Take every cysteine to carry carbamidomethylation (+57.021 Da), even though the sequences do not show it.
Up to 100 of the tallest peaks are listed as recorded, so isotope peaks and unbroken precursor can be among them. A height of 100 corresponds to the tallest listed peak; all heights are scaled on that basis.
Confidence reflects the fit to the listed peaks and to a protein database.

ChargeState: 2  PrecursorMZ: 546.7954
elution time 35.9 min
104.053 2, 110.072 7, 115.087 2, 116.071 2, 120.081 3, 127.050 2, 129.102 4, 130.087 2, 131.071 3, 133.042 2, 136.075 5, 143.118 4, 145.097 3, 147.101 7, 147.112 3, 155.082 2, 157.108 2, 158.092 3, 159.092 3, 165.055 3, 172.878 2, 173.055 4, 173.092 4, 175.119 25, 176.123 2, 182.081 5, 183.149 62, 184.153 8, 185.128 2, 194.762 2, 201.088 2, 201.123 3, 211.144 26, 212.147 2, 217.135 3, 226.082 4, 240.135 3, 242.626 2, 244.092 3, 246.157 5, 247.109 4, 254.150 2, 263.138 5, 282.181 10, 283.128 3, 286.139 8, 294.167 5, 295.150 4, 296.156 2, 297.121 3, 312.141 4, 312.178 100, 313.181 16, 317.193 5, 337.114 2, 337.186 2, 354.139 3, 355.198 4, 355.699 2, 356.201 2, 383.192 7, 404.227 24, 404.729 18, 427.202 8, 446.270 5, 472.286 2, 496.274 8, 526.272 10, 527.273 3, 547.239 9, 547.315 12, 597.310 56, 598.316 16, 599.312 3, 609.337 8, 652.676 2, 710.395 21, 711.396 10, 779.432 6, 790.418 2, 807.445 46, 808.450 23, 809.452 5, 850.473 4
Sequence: GDLPIAVDHR [near certain, 99%]
Mods: none; Calculated monoisotopic mass: 1091.5724 Da; Precursor mass error: +3.6 ppm; Matched intensity: 76%; Protein match: Parkin-co-regulated gene product (PACRG, B1B601); Order taken from the database: G1-D2
Fragment assignments:
mz,ion
110.07,Imm-H
157.11,y1-H2O
158.09,y1-NH3
173.06,b2
175.12,y1
176.12,y1+i
183.15,int LP-CO
184.15,int LP-CO+i
185.13,int IA
211.14,int LP
212.15,int LP+i
282.18,int PIA
286.14,b3
294.17,y2-H2O
295.15,y2-NH3
312.18,y2
313.18,y2+i
355.20,a4
356.20,a4+i
383.19,b4
404.23,y7^2
404.73,y7^2+i
427.20,y3
496.27,b5
526.27,y4
527.27,y4+i
597.31,y5
598.32,y5+i
710.40,y6
711.40,y6+i
790.42,y7-NH3
807.45,y7
808.45,y7+i
809.45,y7+2i

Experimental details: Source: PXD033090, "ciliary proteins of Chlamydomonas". The sample derives from Chlamydomonas reinhardtii. The sample: strain: 21gr (CC-1690, mt+); genotype: wild type; material: cilia. Cleaved with trypsin. Instrument: Q Exactive HF, HCD.